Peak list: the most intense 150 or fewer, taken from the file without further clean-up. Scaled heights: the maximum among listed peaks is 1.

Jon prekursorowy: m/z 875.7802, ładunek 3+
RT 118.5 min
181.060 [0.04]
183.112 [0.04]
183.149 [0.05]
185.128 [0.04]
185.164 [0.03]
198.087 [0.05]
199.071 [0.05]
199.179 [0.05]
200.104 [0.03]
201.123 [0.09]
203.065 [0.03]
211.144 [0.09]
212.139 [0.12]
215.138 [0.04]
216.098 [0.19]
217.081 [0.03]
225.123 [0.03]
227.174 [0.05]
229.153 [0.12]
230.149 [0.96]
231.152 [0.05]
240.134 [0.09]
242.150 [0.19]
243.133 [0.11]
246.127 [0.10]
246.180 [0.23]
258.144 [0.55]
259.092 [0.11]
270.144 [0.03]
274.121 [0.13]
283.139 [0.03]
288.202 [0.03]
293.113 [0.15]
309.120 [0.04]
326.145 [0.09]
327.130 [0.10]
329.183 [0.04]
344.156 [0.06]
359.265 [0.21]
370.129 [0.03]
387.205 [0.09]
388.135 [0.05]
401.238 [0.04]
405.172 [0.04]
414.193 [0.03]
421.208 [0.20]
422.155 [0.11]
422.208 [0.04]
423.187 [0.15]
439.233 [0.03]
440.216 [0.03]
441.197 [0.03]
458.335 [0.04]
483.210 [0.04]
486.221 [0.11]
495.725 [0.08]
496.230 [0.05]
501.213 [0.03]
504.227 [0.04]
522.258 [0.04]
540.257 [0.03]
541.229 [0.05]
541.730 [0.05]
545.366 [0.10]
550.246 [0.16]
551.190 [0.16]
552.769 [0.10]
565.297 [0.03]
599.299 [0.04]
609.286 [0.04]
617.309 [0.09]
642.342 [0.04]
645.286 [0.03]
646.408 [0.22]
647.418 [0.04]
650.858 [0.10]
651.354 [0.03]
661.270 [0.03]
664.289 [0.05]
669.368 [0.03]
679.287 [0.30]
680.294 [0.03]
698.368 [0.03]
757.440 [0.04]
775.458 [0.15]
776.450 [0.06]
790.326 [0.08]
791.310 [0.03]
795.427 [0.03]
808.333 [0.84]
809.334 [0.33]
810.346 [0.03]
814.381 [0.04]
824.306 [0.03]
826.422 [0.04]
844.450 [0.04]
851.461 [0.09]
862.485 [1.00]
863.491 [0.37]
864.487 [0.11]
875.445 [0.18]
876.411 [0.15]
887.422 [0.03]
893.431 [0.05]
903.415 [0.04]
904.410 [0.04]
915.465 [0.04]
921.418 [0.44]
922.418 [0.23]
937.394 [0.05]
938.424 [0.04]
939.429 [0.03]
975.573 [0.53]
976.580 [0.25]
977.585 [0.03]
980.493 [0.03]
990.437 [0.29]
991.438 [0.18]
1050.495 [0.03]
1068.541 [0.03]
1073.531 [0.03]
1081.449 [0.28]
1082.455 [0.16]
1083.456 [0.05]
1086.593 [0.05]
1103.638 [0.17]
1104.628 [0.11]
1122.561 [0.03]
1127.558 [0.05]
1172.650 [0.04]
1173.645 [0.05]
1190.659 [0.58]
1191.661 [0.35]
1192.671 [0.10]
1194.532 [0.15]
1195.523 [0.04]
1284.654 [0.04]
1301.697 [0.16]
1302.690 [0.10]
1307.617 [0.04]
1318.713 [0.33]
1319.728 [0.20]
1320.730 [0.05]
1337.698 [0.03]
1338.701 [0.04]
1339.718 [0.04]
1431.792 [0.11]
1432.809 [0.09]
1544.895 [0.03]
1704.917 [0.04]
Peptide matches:
- (+57.02)-SLYEEEIC(+57.02)LLQSQISETSVIVK | 0.75
Observed mass: 2624.319 Da
Fragment ions: 183.112 is int(IS-H2O), 198.087 is int(QS-H2O), 199.071 is int(SE-H2O), 199.179 is int(LL-CO), 201.123 is int(IS), 215.138 is int(EI-CO), 216.098 is int(QS), 217.081 is int(SE), 225.123 is int(EI-H2O), 227.174 is int(LL), 229.153 is y2-NH3, 230.149 is a2, 231.152 is a2 M+1, 240.134 is b2-H2O, 242.150 is int(LQ), 243.133 is int(EI), 246.127 is int(IC(+57.02)-CO), 246.180 is y2, 258.144 is b2, 259.092 is int(EE), 274.121 is int(IC(+57.02)), 293.113 is int(YE), 326.145 is int(QSQ-H2O), 329.183 is int(LQS), 344.156 is int(QSQ), 359.265 is y3, 387.205 is int(IC(+57.02)L), 388.135 is int(EEE), 401.238 is int(TSVI), 421.208 is b3, 422.155 is int(YEE), 422.208 is b3 M+1, 458.335 is y4, 522.258 is a4, 545.366 is y5, 550.246 is b4, 646.408 is y6, 650.858 is y12-H2O^2, 651.354 is y12-H2O^2 M+1, 661.270 is b5-H2O, 679.287 is b5, 680.294 is b5 M+1, 757.440 is y7-H2O, 775.458 is y7, 790.326 is b6-H2O, 808.333 is b6, 809.334 is b6 M+1, 844.450 is y15-NH3^2, 862.485 is y8, 863.491 is y8 M+1, 864.487 is y8 M+2, 903.415 is b7-H2O, 921.418 is b7, 922.418 is b7 M+1, 975.573 is y9, 976.580 is y9 M+1, 977.585 is y9 M+2, 1081.449 is b8, 1082.455 is b8 M+1, 1083.456 is b8 M+2, 1086.593 is y10-NH3, 1103.638 is y10, 1172.650 is y11-H2O, 1173.645 is y11-NH3, 1190.659 is y11, 1191.661 is y11 M+1, 1192.671 is y11 M+2, 1194.532 is b9, 1301.697 is y12-NH3, 1302.690 is y12-NH3 M+1, 1307.617 is b10, 1318.713 is y12, 1431.792 is y13, 1544.895 is y14, 1704.917 is y15

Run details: Taxonomy: Homo sapiens. Digestion: trypsin. How were the spectra acquired? On Q Exactive, using HCD.